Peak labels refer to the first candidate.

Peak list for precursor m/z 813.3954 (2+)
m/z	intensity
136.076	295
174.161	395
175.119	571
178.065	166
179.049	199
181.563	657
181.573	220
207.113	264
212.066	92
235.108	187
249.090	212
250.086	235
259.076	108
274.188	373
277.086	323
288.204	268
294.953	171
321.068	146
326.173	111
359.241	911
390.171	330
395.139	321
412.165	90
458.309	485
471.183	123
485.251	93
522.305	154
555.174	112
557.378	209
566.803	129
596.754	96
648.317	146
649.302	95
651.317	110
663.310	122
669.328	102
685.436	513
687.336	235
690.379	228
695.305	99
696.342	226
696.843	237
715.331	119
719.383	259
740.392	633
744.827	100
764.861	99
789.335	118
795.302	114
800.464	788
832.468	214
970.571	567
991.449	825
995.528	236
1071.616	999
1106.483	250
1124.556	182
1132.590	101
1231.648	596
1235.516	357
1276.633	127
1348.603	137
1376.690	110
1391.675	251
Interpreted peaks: 175.12 = y1; 288.20 = y2; 359.24 = y3; 458.31 = y4; 557.38 = y5; 685.44 = y6; 800.46 = y7; 970.57 = y8; 1071.62 = y9; 1231.65 = y10; 1391.68 = y11; 696.34 = y11^2; 235.11 = b2; 395.14 = b3; 555.17 = b4; 471.18 = b7^2; 687.34 = y11-H2O^2; 207.11 = a2; 321.07 = int(C[Carbamidomethyl]C[Carbamidomethyl]); 136.08 = Y immonium; 696.84 = y11^2 iso1
Proposed peptide: YAC[Carbamidomethyl]C[Carbamidomethyl]TK[Acetyl]DQVVALR [near certain]
PTMs: carbamidomethylation on C3, carbamidomethylation on C4 and acetylation on K6
Elemental formula: C68H112N20O22S2
Backbone bonds with an ion: 11 of 12
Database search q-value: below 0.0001
Species: Saccharomyces cerevisiae
Measured neutral mass: 1624.776 Da
Residues whose order the peaks leave open: Y1-A2

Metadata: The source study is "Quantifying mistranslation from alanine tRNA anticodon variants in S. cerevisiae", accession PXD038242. Sample species: Saccharomyces cerevisiae. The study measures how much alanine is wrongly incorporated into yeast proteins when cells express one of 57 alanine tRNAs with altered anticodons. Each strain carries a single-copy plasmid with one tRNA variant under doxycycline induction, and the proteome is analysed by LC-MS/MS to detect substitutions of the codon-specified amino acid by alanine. Sample details: material: cells; medium: medium lacking leucine and uracil. The sample was digested using trypsin. Fragmentation was carried out by HCD, with Orbitrap Eclipse as the instrument.